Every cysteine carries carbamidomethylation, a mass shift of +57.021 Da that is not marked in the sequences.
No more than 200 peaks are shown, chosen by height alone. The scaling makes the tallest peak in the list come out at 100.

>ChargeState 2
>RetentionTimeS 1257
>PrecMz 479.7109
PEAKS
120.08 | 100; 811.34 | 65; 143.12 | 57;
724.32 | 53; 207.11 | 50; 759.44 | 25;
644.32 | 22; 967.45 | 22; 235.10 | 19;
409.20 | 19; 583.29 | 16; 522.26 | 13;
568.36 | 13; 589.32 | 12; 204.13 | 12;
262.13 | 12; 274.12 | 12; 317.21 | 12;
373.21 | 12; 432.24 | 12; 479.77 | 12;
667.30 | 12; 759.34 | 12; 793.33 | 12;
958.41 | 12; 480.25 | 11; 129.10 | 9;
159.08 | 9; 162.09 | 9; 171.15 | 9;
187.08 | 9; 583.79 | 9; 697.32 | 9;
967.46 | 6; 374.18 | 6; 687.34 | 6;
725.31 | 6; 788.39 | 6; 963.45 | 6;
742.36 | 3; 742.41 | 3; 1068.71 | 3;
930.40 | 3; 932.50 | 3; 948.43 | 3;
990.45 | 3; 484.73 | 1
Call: FSGEEFDK [95%]
Modifications: none | Monoisotopic mass: 957.4080 Da | Error: -0.8 ppm | Intensity explained: 50% | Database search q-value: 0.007 | Organism: Cicer arietinum | Residues whose order the peaks leave open: D7-K8
Fragment annotation: 120.08 (F immonium), 811.34 (y7), 724.32 (y6), 207.11 (a2), 235.10 (b2), 409.20 (y3), 262.13 (y2), 274.12 (b3-H2O), 667.30 (y5), 793.33 (y7-H2O), 958.41 (prec), 129.10 (y1-H2O)

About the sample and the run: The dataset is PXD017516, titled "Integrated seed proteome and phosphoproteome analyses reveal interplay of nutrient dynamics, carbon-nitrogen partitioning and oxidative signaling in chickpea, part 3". The biological source of the sample is Cicer arietinum. Protease used: trypsin. The instrument used was TripleTOF 6600.